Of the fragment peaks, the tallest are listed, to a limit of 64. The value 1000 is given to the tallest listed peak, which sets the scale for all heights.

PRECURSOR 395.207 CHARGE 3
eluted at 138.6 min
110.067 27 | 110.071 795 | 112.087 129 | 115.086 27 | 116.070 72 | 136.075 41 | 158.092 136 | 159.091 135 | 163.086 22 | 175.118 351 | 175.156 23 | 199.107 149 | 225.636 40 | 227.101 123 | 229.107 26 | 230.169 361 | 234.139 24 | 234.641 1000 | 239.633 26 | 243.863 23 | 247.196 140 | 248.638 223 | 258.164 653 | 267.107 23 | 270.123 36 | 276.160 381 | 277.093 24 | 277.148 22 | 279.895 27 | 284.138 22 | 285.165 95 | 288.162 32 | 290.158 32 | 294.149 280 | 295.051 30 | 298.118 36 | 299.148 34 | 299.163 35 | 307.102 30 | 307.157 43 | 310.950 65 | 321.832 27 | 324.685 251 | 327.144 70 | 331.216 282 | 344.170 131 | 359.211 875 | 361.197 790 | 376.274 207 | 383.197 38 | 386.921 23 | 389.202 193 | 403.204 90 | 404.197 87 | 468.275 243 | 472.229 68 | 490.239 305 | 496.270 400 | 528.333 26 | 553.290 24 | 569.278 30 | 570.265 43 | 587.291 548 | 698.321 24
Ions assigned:
175.118,y_1 +R
361.197,y_2 +W
490.239,y_3 +E
587.291,y_4 +P
294.149,y_4++
359.211,b_1 +[TMT6plex]-E
496.270,b_2 +H
248.638,b_2++
299.163,b_3++ +T
158.092,y_1-NH3
344.170,y_2-NH3
472.229,y_3-H2O
569.278,y_4-H2O
570.265,y_4-NH3
404.197,y_6-H2O++
239.633,b_2-H2O++
290.158,b_3-H2O++
403.204,b_5-H2O++
331.216,a_1
468.275,a_2
389.202,p-H2O+++
199.107,TP internal
227.101,PE internal
110.071,Imm-H
112.087,Imm-R-NH3
159.091,Imm-W
230.169,cleaved tag
Candidate peptides: {"[TMT6plex]-EHTPEWR": "99%"}
Monoisotopic mass: 1182.5985 Da; Cleavages seen: 6 of 6; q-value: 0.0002; Organism: Chlamydomonas reinhardtii; Precursor neutral mass: 1182.599 Da

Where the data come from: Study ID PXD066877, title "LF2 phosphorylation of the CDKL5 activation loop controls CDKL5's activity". Sample from Chlamydomonas reinhardtii. The sample: method: TMT 6-plex, Q Exactive Plus. Protease: trypsin. Fragmentation type: HCD.